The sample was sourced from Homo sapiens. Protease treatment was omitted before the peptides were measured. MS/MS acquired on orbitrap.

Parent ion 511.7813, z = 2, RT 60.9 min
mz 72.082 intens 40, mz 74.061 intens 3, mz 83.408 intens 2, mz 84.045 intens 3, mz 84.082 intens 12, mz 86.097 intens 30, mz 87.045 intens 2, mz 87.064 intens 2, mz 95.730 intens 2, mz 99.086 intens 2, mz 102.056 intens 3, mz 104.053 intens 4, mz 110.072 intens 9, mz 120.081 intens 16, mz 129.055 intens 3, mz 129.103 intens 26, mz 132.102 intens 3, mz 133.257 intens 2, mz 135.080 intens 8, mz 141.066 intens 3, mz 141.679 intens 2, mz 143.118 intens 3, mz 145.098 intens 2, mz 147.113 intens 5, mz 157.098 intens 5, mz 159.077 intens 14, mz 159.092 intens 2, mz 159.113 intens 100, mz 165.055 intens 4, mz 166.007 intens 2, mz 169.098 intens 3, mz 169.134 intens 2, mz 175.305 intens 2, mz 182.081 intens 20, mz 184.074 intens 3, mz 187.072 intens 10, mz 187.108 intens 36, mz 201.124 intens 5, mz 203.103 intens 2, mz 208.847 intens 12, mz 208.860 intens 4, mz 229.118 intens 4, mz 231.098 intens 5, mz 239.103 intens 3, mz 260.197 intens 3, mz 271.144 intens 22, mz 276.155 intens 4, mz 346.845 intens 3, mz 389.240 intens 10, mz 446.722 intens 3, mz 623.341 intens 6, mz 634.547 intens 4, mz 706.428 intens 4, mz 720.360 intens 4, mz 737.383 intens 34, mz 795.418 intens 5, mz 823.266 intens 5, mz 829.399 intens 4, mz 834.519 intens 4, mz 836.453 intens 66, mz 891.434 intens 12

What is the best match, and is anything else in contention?
SVVNSFIEK
Chance of being right: 99%

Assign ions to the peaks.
[(72.082, "imm. V"), (84.045, "imm. E-H2O"), (84.082, "imm. K-NH3"), (86.097, "imm. L/I"), (102.056, "imm. E"), (120.081, "imm. F"), (129.103, "y1-H2O"), (147.113, "y1"), (159.113, "a2"), (169.098, "b2-H2O"), (187.108, "b2"), (276.155, "y2"), (389.240, "y3"), (623.341, "y5"), (720.360, "y6-NH3"), (737.383, "y6"), (836.453, "y7")]

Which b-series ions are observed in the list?
b2.

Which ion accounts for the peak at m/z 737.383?
Peak at m/z 737.383, assigned y6: the last 6 residues (NSFIEK), charge 1+.